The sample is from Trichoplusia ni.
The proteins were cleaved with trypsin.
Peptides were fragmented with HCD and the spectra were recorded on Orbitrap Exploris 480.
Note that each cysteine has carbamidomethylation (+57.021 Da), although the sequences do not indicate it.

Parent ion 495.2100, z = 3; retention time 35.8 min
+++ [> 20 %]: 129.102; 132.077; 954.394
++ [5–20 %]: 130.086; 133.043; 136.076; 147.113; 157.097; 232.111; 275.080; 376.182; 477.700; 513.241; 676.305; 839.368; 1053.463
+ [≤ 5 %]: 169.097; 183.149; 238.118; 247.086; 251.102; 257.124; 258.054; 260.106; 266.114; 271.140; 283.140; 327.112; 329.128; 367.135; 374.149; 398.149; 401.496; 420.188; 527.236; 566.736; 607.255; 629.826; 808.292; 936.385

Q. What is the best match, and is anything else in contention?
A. {"GVNCVDYYHGGDK": "high, 90%"}

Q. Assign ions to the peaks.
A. a2 = 129.102, y8 = 954.394, y5 = 513.241, y4 = 376.182, internal NC = 275.080, b2 = 157.097, internal CV-CO = 232.111, y6 = 676.305, y7 = 839.368, Y immonium = 136.076, y9 = 1053.463, y8^2+ = 477.700, C(cam) immonium = 133.043, y1 = 147.113, y1-NH3 = 130.086, y8-H2O = 936.385, internal NC-CO = 247.086, y7^2+ = 420.188, y9^2+ = 527.236, internal HGGD = 367.135, y10^2+ = 607.255, y5^2+ = 257.124, internal CV = 260.106, internal VNC = 374.149, b3 = 271.140